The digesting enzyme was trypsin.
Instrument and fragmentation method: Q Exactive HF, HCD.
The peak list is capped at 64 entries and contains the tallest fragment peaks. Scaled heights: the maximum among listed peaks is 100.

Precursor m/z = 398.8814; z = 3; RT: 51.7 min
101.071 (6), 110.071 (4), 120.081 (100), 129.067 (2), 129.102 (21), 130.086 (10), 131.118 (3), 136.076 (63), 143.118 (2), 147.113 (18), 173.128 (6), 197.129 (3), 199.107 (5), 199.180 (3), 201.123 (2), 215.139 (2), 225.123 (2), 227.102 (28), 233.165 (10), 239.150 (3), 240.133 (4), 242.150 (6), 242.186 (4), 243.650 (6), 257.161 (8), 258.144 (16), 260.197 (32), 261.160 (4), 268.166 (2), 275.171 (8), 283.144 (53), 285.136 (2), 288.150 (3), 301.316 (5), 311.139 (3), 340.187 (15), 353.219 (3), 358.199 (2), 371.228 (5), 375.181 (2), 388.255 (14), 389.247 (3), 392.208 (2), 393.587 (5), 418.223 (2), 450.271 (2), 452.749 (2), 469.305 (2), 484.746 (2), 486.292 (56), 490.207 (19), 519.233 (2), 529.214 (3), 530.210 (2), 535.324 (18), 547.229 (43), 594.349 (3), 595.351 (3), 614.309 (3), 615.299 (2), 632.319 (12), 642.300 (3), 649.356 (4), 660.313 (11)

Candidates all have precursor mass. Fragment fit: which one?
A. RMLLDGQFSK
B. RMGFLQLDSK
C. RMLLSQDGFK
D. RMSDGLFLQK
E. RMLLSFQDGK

D, namely RMSDGLFLQK.

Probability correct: 0.99
Annotated peaks: imm. F at 120.081; b5 at 547.229; y1-H2O at 129.102; b4 at 490.207; y1 at 147.113; y4 at 535.324; y2-NH3 at 258.144; y3 at 388.255; a6 at 632.319; b6 at 660.313; int(LF-CO) at 233.165; y1-NH3 at 130.086; y2-H2O at 257.161; y2 at 275.171; imm. Q at 101.071; int(LQ) at 242.150; y3-NH3 at 371.228; int(LF) at 261.160; b5-H2O at 529.214; b6-H2O at 642.300; y6^2 at 353.219; b2 at 288.150; y4^2 at 268.166; b3 at 375.181; a5 at 519.233